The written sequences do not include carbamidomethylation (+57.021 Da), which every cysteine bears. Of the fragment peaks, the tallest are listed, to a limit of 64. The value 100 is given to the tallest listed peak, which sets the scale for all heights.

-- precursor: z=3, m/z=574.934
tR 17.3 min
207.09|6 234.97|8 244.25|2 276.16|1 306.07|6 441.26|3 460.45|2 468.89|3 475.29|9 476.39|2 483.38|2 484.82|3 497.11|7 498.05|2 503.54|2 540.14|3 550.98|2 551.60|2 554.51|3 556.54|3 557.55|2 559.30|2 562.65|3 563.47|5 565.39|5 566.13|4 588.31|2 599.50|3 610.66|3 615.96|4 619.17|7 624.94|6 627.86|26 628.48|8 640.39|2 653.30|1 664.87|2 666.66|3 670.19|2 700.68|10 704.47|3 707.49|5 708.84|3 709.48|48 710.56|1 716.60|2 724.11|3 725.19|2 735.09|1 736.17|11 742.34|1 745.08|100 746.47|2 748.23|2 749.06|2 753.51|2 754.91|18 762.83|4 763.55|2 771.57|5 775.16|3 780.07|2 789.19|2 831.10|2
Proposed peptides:
#1 AYAYGTQHDQLGGEGR (prob. 99%)
Modifications: none | Chemical formula: C73H107N23O26 | Calculated monoisotopic mass: 1721.7758 Da | Matched intensity: 60% | Bond coverage: 5 of 15 | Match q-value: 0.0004 | Protein: Glycoside hydrolase family 13 protein (FXB42_12540, A0A5D0WLH0) | Taxon: Acetobacterium wieringae
Ions assigned: 207.09 -> a2, 234.97 -> b2, 306.07 -> b3, 475.29 -> y5, 476.39 -> y5 iso1, 484.82 -> y9 2+, 624.94 -> b11 2+, 627.86 -> y12 2+, 700.68 -> y13-NH3 2+ or y13-H2O 2+, 709.48 -> y13 2+, 736.17 -> y14-H2O 2+ or y14-NH3 2+, 745.08 -> y14 2+

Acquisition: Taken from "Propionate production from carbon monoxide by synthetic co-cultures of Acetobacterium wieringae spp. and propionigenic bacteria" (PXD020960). Organisms in this study: Acetobacterium wieringae and Anaerotignum neopropionicum DSM 3847. Experimental condition: strain: Acetobacterium wieringae strain JM + Anaerotignum neopropionicum DSM 3847; material: cell pellet; treatment: carbon monoxide with 20 mM acetate; medium: basal medium with 1 mM formate, 0.1 g/L yeast extract, 20 mM acetate, CO/N2/CO2 (50:30:20) headspace; time: day 15; extract: SDS lysate, in-gel trypsin digest; fraction: gel slice 1. Enzyme used for proteolysis: trypsin. Instrument: LTQ Orbitrap, CID. Fragment m/z values are accurate only to about 0.5.